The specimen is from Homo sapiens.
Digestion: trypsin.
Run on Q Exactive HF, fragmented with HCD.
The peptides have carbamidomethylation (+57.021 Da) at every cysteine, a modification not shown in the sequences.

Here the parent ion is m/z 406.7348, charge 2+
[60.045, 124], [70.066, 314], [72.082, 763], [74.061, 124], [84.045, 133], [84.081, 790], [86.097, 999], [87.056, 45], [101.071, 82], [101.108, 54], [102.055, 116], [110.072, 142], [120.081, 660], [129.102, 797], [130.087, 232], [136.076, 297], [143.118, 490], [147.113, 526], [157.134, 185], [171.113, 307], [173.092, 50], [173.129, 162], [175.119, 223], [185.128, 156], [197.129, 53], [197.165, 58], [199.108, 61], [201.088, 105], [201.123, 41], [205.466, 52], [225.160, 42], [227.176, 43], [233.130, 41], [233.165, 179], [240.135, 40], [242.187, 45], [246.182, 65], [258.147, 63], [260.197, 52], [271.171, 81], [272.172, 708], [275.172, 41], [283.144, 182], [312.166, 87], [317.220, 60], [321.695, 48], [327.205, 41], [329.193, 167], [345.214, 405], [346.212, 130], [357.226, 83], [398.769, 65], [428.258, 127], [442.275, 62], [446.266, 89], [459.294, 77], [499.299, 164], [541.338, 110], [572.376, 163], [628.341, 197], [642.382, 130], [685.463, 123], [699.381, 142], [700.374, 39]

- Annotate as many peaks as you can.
  86.097 is immonium L/I, 72.082 is immonium V, 70.066 is immonium P, 175.119 is y1+, 628.341 is y6+, 157.134 is a2+, 329.193 is y3+, 499.299 is y5+, 185.128 is b2+, 699.381 is y7+, 84.045 is immonium E-H2O, 428.258 is y4+, 102.055 is immonium E, 312.166 is y3-NH3+

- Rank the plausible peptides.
  IAEAVPGR (confidence 99%)

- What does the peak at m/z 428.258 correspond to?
  The signal at m/z 428.258 corresponds to y4+, namely the last 4 residues (VPGR), charge 1+.

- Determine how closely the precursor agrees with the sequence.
  m/z (calc) = 406.7349; error = -0.2 ppm.

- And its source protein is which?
  DnaJ homolog subfamily C member 2 (DNAJC2, Q99543), residues 580 to 587.

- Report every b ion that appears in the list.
  b2.